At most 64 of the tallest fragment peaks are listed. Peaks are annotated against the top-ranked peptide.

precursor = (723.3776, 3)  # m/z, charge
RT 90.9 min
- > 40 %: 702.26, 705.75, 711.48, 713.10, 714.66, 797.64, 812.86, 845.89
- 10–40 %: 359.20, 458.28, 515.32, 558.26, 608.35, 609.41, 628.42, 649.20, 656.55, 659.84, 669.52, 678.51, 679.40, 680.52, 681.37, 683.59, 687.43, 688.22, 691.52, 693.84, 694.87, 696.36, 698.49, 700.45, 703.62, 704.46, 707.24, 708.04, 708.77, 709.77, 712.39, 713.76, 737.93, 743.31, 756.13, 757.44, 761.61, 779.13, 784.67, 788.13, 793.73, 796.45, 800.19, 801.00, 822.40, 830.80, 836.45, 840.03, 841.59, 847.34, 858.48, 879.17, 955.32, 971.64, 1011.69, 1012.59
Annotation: 796.45 [y7] | 713.10 [y12++] | 858.48 [b7] | 743.31 [b6 or b12++]
Best hit: KPQEM[+15.9949]IDIWSQLQSAHLK, 90%
Formula: C96H154N26O29S
Precursor mass error: +0.6 ppm
Protein match: N-acetyllactosaminide beta-1,3-N-acetylglucosaminyltransferase 2 (B3GNT2, Q9NY97)
Taxon: Homo sapiens
Neutral mass: 2167.111 Da
Residues the ladder does not order: K1-I6, I8-Q11, L12-K18

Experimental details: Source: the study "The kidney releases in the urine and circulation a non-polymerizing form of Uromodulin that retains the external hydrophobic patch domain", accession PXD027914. organism=Homo sapiens. Cleavage enzyme: trypsin. Note that fragmentation was by CID. Fragments were measured at unit resolution, so match them within 0.5 m/z.